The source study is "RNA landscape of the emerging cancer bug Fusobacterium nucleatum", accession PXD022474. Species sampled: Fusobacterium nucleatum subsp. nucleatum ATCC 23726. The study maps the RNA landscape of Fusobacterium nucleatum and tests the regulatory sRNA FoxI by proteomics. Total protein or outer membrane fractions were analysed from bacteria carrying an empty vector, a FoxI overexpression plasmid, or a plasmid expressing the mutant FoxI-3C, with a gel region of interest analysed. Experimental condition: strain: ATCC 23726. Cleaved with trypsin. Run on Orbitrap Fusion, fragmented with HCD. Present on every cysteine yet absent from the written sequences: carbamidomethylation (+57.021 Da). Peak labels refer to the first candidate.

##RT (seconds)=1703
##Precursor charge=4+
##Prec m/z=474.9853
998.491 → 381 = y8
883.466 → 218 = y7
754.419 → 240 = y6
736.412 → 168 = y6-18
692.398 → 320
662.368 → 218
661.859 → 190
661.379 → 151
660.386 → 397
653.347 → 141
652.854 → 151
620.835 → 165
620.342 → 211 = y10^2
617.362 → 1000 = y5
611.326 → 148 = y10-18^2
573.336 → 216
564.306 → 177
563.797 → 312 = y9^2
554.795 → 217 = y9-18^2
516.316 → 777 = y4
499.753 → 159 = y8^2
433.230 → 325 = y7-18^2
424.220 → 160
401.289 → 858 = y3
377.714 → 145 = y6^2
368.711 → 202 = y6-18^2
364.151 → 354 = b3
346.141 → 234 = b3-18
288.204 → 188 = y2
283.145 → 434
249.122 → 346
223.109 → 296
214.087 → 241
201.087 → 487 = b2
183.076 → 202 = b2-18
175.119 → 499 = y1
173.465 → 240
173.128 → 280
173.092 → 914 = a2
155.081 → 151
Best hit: [Delta:H(2)C(2)]-SSYFM[Oxidation]LKDEHTDLLR
Est. probability: 0.85
Close rivals: another sequence or form - 0.15
PTMs: an acetaldehyde adduct on the N-terminus and oxidation on M5
Calculated monoisotopic mass: 1895.9087 Da
Intensity explained: 66%
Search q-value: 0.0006
Taxon: Fusobacterium nucleatum
Precursor neutral mass: 1895.912 Da
Stretches of unproven order: S1-S2, F4-M5